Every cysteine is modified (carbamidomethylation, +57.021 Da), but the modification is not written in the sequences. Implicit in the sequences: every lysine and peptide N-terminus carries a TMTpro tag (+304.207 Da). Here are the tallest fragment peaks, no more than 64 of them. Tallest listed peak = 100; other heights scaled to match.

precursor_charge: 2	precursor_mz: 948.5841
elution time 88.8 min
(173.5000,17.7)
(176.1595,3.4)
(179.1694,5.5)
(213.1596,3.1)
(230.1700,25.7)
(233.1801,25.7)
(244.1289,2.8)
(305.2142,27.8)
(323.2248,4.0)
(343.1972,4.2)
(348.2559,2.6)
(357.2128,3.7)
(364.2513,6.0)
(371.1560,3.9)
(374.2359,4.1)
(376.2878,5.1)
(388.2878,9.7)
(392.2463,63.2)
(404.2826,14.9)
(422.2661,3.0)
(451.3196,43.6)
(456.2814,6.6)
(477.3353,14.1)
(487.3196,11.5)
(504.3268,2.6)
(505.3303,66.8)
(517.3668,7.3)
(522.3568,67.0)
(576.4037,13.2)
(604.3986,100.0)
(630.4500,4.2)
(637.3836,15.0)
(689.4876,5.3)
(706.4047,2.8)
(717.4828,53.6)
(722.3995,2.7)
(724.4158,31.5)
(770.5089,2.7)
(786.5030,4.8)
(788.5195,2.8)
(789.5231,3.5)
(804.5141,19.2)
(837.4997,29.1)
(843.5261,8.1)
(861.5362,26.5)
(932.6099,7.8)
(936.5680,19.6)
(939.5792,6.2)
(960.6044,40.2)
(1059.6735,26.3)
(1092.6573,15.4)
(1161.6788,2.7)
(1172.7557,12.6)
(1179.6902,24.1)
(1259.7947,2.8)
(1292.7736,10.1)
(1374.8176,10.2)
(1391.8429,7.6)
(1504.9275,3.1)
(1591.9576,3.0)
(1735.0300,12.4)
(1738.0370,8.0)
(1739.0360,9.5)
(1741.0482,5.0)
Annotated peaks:
  451.3196 y1
  522.3568 y2
  637.3836 y3
  724.4158 y4
  837.4997 y5
  936.5680 y6
  1092.6573 y8
  1179.6902 y9
  1292.7736 y10
  1391.8429 y11
  1504.9275 y12
  392.2463 b1
  505.3303 b2
  604.3986 b3
  717.4828 b4
  804.5141 b5
  861.5362 b6
  960.6044 b7
  1059.6735 b8
  1172.7557 b9
  1259.7947 b10
  1374.8176 b11
  706.4047 y4-H2O
  1161.6788 y9-H2O
  487.3196 b2-H2O
  786.5030 b5-H2O
  843.5261 b6-H2O
  364.2513 a1
  477.3353 a2
  576.4037 a3
  689.4876 a4
  932.6099 a7
  939.5792 p-H2O 2+
  213.1596 internal IV
  244.1289 internal SGV
  343.1972 internal SGVV
  357.2128 internal VISG
  305.2142 whole tag
Candidates, best first:
- SIVISGVVLSDAK (prob. 99%)
Mods: only the fixed ones | Chemical formula: C73[13C]14H152N16[15N]4O25 | Monoisotopic mass: 1895.1589 Da | Mass error: -2.7 ppm | Bonds covered: 12 of 12 | Precursor neutral mass: 1895.154 Da

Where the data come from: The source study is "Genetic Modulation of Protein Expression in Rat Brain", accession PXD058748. Sample origin: Rattus norvegicus. Sample conditions: material: whole brain. Cleavage enzyme: trypsin. Instrument and fragmentation method: Orbitrap Fusion, HCD.